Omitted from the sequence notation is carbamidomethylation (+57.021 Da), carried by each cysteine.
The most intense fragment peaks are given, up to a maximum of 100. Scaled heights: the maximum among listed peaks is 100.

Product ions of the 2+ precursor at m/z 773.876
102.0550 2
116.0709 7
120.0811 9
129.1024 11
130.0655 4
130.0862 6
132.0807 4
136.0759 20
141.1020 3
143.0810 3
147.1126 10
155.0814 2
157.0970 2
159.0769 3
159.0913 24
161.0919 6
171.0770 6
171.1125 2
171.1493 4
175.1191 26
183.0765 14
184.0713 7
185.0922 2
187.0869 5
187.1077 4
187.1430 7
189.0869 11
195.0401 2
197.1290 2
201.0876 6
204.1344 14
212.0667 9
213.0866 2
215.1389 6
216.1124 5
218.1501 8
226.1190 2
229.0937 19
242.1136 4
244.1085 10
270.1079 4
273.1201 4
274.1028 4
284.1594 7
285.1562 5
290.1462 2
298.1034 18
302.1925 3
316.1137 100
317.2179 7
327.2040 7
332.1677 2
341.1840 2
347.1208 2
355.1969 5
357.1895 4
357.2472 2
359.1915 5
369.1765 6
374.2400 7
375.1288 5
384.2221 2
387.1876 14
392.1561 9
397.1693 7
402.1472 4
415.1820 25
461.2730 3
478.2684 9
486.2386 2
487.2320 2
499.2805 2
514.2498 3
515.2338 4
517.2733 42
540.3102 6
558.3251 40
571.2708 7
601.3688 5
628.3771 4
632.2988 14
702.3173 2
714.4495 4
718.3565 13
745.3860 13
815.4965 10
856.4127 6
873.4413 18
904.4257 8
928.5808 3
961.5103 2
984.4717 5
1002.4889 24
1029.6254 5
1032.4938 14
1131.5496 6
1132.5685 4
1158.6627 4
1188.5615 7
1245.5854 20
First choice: STIGWEQIDGAVDR [firm, 99%]
Formula: C66H103N19O24
Calculated monoisotopic mass: 1545.7423 Da
Share of listed intensity explained: 29%
Bonds covered: 10 of 13
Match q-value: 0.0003
From protein: AAA+ ATPase domain-containing protein (PHATRDRAFT_17504, B7FPI1)
Location: 421-434
Measured neutral mass: 1545.737 Da
Stretches of unproven order: S1-T2, G10-V12
Assignments:
m/z 102.0550: E immonium
m/z 159.0913: W immonium
m/z 161.0919: a2
m/z 171.0770: b2-H2O
m/z 175.1191: y1
m/z 189.0869: b2
m/z 273.1201: y2-NH3
m/z 284.1594: b3-H2O
m/z 290.1462: y2
m/z 341.1840: b4-H2O
m/z 357.1895: int(IGW)
m/z 359.1915: b4
m/z 517.2733: y5
m/z 632.2988: y6
m/z 745.3860: y7
m/z 856.4127: y8-NH3
m/z 873.4413: y8
m/z 984.4717: y9-H2O
m/z 1002.4889: y9
m/z 1188.5615: y10
m/z 1245.5854: y11

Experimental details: Source species: Phaeodactylum tricornutum. Sample conditions: strain: Pt1 CCMP2561; material: cells; time: 7 days. Peptides were generated by digestion with trypsin. Run on Q Exactive HF, fragmented with HCD.